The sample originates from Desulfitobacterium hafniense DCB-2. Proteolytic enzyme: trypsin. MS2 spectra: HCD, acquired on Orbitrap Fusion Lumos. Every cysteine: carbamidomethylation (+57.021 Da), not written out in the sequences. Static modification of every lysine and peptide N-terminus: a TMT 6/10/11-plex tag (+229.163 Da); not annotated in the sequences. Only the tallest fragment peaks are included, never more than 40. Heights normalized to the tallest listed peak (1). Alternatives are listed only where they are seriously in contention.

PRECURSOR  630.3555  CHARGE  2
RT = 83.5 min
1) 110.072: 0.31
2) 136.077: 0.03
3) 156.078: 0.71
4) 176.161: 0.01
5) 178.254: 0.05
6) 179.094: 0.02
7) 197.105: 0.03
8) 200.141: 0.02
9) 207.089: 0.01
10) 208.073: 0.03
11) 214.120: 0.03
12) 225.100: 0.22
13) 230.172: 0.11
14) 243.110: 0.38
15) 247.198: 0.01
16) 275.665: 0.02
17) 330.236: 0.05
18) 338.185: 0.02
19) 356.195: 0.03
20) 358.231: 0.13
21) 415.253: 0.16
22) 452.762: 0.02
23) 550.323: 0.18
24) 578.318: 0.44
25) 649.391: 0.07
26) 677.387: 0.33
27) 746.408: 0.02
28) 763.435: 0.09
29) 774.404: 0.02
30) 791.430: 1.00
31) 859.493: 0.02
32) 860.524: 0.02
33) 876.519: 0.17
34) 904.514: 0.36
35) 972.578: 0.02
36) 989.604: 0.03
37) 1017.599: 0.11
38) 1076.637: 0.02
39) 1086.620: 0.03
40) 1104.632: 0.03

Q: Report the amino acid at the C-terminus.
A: H = histidine.

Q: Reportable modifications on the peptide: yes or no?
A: The answer is no.

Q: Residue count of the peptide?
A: Length: 9 residues.

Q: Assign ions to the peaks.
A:
  110.07 H immonium
  136.08 Y immonium
  156.08 y1
  214.12 int VN
  225.10 y2-H2O
  230.17 tag ion
  243.11 y2
  330.24 a1
  338.19 y3-H2O
  356.20 y3
  358.23 b1
  415.25 b2
  550.32 a3
  578.32 b3
  649.39 a4
  677.39 b4
  763.44 a5
  774.40 b5-NH3
  791.43 b5
  876.52 a6
  904.51 b6
  989.60 a7
  1017.60 b7
  1076.64 a8
  1086.62 b8-H2O
  1104.63 b8

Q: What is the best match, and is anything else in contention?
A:
1) QGYVNLLSH [very high, 99%]

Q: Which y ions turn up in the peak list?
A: y1, y2 and y3.

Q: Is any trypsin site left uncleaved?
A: No missed cleavages.